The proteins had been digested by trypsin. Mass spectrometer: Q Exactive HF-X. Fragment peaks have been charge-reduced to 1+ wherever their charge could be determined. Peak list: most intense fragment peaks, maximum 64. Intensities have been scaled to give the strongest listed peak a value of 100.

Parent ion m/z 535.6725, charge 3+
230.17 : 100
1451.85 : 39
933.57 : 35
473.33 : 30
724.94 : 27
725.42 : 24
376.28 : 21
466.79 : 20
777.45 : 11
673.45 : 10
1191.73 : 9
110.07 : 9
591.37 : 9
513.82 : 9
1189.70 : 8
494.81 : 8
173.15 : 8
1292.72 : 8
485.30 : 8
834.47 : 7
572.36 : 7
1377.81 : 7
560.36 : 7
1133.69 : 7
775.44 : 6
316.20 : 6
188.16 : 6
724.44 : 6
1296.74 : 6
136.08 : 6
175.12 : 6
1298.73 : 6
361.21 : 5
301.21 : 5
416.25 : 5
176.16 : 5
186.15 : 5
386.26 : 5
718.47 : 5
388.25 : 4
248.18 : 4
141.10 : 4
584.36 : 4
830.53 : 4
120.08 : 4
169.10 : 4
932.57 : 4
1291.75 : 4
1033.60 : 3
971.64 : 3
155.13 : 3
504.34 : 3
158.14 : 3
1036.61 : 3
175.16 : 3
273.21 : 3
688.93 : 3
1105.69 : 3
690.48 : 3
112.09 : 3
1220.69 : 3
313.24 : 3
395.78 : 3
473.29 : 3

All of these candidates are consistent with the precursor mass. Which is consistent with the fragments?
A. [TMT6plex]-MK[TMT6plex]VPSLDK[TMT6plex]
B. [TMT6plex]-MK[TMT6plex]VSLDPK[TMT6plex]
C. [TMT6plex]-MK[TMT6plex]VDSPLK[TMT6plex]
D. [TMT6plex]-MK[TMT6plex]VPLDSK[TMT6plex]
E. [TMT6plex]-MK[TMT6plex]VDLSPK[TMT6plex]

Answer: E
Looking at matched b and y ions, we get 3 for A, 4 for B, 6 for C, 3 for D and 8 for E.

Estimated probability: 0.99
Explained peaks:
mz,ion
230.17,cleaved tag
361.21,b1
376.28,y1
466.79,b4^2+
473.33,y2
560.36,y3
673.45,y4
690.48,a2
718.47,b2
932.57,b4